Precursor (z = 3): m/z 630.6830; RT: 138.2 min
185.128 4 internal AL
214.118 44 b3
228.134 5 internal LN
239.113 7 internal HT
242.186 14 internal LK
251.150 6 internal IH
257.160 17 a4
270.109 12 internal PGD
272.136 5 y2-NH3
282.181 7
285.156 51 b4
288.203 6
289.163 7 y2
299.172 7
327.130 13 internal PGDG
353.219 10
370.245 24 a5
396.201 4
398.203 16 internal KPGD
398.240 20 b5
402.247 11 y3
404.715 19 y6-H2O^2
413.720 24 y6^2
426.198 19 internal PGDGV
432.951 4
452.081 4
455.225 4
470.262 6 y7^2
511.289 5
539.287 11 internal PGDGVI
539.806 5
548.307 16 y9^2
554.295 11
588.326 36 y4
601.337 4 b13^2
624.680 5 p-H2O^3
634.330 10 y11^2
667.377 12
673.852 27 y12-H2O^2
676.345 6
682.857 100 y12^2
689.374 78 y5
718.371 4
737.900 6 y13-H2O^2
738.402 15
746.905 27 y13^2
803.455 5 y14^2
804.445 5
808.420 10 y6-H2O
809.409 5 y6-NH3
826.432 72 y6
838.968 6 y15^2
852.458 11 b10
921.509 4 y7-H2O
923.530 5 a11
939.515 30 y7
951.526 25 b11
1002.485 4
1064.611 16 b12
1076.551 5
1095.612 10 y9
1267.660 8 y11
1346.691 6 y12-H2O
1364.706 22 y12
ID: GGVALKPGDGVIHTWLNR (confidence 0.99)
PTMs: none; Elemental formula: C85H136N26O23; Error: +0.0 ppm; From protein: Aconitate hydratase B (acn, Q8KEY9); Observed mass: 1889.027 Da

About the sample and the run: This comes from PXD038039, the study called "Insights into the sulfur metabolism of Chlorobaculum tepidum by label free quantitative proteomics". The sample originates from Chlorobaculum tepidum TLS. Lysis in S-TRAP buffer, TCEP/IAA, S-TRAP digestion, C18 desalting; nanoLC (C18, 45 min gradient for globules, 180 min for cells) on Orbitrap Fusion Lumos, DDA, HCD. Sample conditions: material: whole cell lysate; time: 40 hours post incubation. Digestion enzyme: trypsin. MS/MS fragmentation: HCD.